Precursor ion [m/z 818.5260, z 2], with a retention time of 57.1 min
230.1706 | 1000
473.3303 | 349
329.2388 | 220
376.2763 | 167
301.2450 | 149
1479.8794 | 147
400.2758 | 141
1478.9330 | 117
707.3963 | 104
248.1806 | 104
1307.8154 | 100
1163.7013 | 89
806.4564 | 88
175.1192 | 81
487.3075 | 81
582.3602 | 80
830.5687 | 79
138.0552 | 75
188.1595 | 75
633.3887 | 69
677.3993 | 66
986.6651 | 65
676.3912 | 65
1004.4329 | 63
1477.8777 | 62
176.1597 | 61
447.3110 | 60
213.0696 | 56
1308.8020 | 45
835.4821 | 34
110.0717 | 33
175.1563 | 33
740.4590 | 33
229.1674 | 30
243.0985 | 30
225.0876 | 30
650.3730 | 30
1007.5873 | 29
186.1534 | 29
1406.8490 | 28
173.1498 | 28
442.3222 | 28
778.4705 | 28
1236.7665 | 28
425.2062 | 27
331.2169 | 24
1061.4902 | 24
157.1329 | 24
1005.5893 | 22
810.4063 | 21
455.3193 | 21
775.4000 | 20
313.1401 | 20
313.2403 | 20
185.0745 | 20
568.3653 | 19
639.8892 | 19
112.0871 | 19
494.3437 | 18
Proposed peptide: [TMT6plex]-VASYGVK[TMT6plex]PK[TMT6plex] - almost certain
Molecular formula: C68[13C]12H133N14[15N]3O18 | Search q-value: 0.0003 | Protein: Complement factor B (CFB, A0ABI7YSR0) | Location: 300-308 | Protein's organism: Felis catus | Neutral mass: 1635.037 Da | Residues whose order the peaks leave open: none
Peak assignments:
230.1706 | 1000 "intact tag"
473.3303 | 349 "y2"
329.2388 | 220 "b1"
376.2763 | 167 "y1"
301.2450 | 149 "a1"
1479.8794 | 147 "?"
400.2758 | 141 "b2"
1478.9330 | 117 "?"
707.3963 | 104 "b5"
248.1806 | 104 "?"
1307.8154 | 100 "y8"
1163.7013 | 89 "b7"
806.4564 | 88 "b6"
175.1192 | 81 "?"
487.3075 | 81 "b3"
582.3602 | 80 "b7 2+"
830.5687 | 79 "?"
138.0552 | 75 "?"
188.1595 | 75 "?"
633.3887 | 69 "?"
677.3993 | 66 "?"
986.6651 | 65 "y5"
676.3912 | 65 "?"
1004.4329 | 63 "?"
1477.8777 | 62 "?"
176.1597 | 61 "?"
447.3110 | 60 "?"
213.0696 | 56 "?"
1308.8020 | 45 "?"
835.4821 | 34 "?"
110.0717 | 33 "?"
175.1563 | 33 "?"
740.4590 | 33 "?"
229.1674 | 30 "?"
243.0985 | 30 "?"
225.0876 | 30 "?"
650.3730 | 30 "b4"
1007.5873 | 29 "?"
186.1534 | 29 "?"
1406.8490 | 28 "?"
173.1498 | 28 "?"
442.3222 | 28 "?"
778.4705 | 28 "a6"
1236.7665 | 28 "y7"
425.2062 | 27 "?"
331.2169 | 24 "?"
1061.4902 | 24 "?"
157.1329 | 24 "?"
1005.5893 | 22 "?"
810.4063 | 21 "?"
455.3193 | 21 "y2-H2O"
775.4000 | 20 "?"
313.1401 | 20 "?"
313.2403 | 20 "?"
185.0745 | 20 "?"
568.3653 | 19 "?"
639.8892 | 19 "?"
112.0871 | 19 "?"
494.3437 | 18 "?"

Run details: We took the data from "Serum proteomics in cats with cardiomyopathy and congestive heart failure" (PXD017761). The analysed material came from Felis catus. Experimental condition: material: serum. Enzyme used for proteolysis: trypsin. Instrument | Q Exactive.